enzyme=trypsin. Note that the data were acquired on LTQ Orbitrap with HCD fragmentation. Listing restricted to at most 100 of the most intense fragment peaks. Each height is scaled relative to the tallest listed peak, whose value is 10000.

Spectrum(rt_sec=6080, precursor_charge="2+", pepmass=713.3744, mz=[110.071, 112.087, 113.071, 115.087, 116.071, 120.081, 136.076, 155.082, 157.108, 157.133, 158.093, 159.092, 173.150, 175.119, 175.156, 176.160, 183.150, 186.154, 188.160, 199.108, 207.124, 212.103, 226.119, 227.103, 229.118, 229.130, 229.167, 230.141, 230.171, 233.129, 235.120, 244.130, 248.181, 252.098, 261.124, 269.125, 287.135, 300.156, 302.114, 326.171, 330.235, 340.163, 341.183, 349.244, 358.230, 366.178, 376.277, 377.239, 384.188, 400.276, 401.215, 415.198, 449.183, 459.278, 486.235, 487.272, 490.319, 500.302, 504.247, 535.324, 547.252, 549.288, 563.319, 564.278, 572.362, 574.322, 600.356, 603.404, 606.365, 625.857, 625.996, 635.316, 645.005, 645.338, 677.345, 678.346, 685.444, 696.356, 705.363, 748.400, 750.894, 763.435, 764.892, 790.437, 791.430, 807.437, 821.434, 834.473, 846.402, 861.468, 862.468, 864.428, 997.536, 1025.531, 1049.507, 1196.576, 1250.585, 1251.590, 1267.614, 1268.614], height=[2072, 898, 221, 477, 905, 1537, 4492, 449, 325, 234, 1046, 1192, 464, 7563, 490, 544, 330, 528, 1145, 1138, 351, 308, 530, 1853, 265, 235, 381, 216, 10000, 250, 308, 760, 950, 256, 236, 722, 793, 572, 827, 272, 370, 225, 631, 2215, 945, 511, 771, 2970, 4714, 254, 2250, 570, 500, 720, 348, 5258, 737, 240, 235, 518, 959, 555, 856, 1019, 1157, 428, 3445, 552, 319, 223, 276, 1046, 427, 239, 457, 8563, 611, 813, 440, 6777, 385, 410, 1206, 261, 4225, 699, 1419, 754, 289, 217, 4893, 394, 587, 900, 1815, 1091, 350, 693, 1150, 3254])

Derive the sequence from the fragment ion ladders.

The precursor ion at m/z 713.3744 carries charge 2+, so its neutral mass is 1424.734 Da.

y-ion series, C-terminus onward, starting at 19.018 (water plus a proton):
y1 175.119: +156.101 = R
y3 401.215: +226.096 = tentatively E + P, order unknown
y4 564.278: +163.063 = Y
y5 635.316: +71.038 = A
y6 748.400: +113.084 = L/I
y8 1049.507: +301.107 = tentatively D + W, order unknown
MH+ minus the last y ion: 376.23 = F with the terminal +229.16

Starting from a proton (1.007), the b series reads from the N-terminus:
b1 377.239: +376.232 = F with the terminal +229.16
b2 563.319: +186.080 = W
b3 678.346: +115.027 = D
b4 791.430: +113.084 = L/I
b5 862.468: +71.038 = A
b6 1025.531: +163.063 = Y
End of the b ladder to MH+ - H2O: 382.20 = residues left unassigned

Combined: (tmt)-FWDLAY<gap 226.096>R. These steps give only the mass of each gap. Any L could be I.

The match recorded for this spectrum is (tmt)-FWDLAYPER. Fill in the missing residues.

226.096 = PE (calculated 226.095)
The peptide's calculated mass is 1424.729 Da.

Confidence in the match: high
Annotation: 112.087 (immonium R-NH3); 120.081 (immonium F); 136.076 (immonium Y); 157.108 (y1-H2O); 158.093 (y1-NH3); 159.092 (immonium W); 175.119 (y1); 199.108 (int PE-CO); 227.103 (int PE); 229.118 (int DL); 230.171 (tag ion); 233.129 (int YP-CO); 261.124 (int YP); 287.135 (y2-NH3); 300.156 (int DLA); 302.114 (int WD); 349.244 (a1); 377.239 (b1); 384.188 (y3-NH3); 401.215 (y3); 415.198 (int WDL); 486.235 (int WDLA); 535.324 (a2); 547.252 (y4-NH3); 563.319 (b2); 564.278 (y4); 635.316 (y5); 678.346 (b3); 748.400 (y6); 763.435 (a4); 791.430 (b4); 834.473 (a5); 846.402 (y7-NH3); 862.468 (b5); 997.536 (a6); 1025.531 (b6); 1049.507 (y8)